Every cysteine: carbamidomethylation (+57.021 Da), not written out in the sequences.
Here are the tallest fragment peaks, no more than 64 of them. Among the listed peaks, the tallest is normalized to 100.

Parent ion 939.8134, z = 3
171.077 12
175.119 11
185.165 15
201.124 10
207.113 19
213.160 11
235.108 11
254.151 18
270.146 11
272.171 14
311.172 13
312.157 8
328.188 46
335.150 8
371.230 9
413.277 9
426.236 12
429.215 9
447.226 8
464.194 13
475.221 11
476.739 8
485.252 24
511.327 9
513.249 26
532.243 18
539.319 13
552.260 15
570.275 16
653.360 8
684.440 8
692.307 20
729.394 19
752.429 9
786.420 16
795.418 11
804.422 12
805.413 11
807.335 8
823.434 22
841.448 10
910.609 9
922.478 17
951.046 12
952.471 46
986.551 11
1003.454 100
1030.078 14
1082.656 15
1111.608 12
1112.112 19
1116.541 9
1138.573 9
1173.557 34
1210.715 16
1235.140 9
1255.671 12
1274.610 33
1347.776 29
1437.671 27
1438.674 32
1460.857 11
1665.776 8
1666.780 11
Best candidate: AYNSCYSAGVFHLHQGDILSVIIPR
How sure: 99%
Mods: only the fixed ones; Formula: C127H193N35O36S; Calculated mass: 2816.4068 Da; Mass error: +4.1 ppm; Intensity explained: 21%; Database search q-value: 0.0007; Precursor neutral mass: 2816.418 Da; Order not fixed by the main ion series: A1-Y2, S4-C5, G9-H12, G16-D17, S20-I23
Ions assigned:
- y1, 175.119
- a2, 207.113
- b2, 235.108
- y2, 272.171
- y6, 684.440
- y8, 910.609
- y17^2+, 951.046
- y18^2+, 986.551
- y19^2+, 1030.078
- y10, 1082.656
- y20^2+, 1111.608
- y20^2+ iso1, 1112.112
- y11, 1210.715
- y22^2+, 1235.140
- y12, 1347.776
- y13, 1460.857

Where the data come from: Sample organism: Homo sapiens. Conditions of this sample: material: decellularized lung tissue. Proteins were cut into peptides with trypsin. Setup: Orbitrap Fusion Lumos, HCD.